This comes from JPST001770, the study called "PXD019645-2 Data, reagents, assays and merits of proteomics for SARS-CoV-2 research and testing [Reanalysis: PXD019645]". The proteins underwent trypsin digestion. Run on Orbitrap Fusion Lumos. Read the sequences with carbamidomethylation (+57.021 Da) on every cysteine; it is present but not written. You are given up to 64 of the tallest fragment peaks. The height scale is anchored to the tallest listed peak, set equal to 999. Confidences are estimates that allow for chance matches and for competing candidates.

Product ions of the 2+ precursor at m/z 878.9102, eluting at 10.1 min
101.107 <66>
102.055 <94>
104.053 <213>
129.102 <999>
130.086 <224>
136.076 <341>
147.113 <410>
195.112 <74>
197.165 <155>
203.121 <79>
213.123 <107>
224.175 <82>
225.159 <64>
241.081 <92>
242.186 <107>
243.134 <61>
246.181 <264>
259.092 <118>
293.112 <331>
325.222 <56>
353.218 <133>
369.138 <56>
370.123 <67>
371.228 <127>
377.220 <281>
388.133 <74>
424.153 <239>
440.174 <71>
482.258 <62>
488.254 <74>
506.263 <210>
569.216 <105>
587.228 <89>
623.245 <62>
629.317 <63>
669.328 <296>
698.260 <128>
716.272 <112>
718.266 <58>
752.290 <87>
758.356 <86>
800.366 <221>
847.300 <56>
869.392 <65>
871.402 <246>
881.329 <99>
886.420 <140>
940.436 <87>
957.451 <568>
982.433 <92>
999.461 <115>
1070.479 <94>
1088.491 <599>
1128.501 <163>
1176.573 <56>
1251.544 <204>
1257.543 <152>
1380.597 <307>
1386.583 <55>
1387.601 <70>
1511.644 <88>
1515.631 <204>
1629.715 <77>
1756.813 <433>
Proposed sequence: KLEEEEQAMYEMVK
Chance of being right: 99%
Other candidates: -
PTMs: none
Calculated monoisotopic mass: 1755.8059 Da
Mass error: -0.0 ppm
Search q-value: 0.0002
Fragment assignments: a1 (101.107); imm E (102.055); imm M (104.053); y1-H2O (129.102); y1-NH3 (130.086); imm Y (136.076); y1 (147.113); b2-H2O (224.175); b2-NH3 (225.159); int. EE-H2O (241.081); b2 (242.186); int. LE (243.134); y2 (246.181); int. EE (259.092); int. YE (293.112); b3-H2O (353.218); int. EEE-H2O (370.123); b3 (371.228); y3 (377.220); int. EEE (388.133); int. MYE (424.153); b4-H2O (482.258); y4-H2O (488.254); y4 (506.263); b5 (629.317); y5 (669.328); b6 (758.356); y6 (800.366); b7-NH3 (869.392); y7 (871.402); b7 (886.420); b8 (957.451); y8-NH3 (982.433); y8 (999.461); b9-H2O (1070.479); b9 (1088.491); y9 (1128.501); b10 (1251.544); y10 (1257.543); b11 (1380.597); y11 (1386.583); b12 (1511.644); y12 (1515.631); p (1756.813)